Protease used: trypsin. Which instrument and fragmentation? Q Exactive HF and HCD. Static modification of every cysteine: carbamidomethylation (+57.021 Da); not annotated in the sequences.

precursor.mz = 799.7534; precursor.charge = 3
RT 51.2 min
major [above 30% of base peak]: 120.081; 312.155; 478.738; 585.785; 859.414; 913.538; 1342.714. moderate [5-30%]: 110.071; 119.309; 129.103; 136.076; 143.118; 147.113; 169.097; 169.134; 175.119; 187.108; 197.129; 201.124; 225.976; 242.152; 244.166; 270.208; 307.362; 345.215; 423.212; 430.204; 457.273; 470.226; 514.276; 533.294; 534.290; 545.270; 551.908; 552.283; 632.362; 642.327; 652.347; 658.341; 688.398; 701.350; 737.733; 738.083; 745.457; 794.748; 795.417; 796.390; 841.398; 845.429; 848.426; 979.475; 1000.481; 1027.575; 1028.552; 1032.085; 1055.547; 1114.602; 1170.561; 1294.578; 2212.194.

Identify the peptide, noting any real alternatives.
FLHM[+15.9949]LSNPVDLSNPAIVSTTPK [99%]

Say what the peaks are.
913.54 -> y9, 859.41 -> b7, 585.79 -> b10(2+), 312.16 -> int PVD, 478.74 -> b8(2+), 120.08 -> imm F, 1342.71 -> y13, 841.40 -> b7-18, 457.27 -> y9(2+), 1114.60 -> y11, 1170.56 -> b10, 1027.58 -> y10, 632.36 -> y6, 201.12 -> int LS, 169.13 -> int PV-28, 533.29 -> y5, 658.34 -> b5, 642.33 -> b11(2+), 147.11 -> y1, 110.07 -> imm H, 1055.55 -> b9, 169.10 -> int PA, 187.11 -> int VS, 470.23 -> b8-17(2+), 244.17 -> y2, 129.10 -> y1-18, 795.42 -> b7-64, 345.22 -> y3, 197.13 -> int PV

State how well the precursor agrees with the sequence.
The calculated m/z equals 799.7543; accordingly, the error equals -1.1 ppm.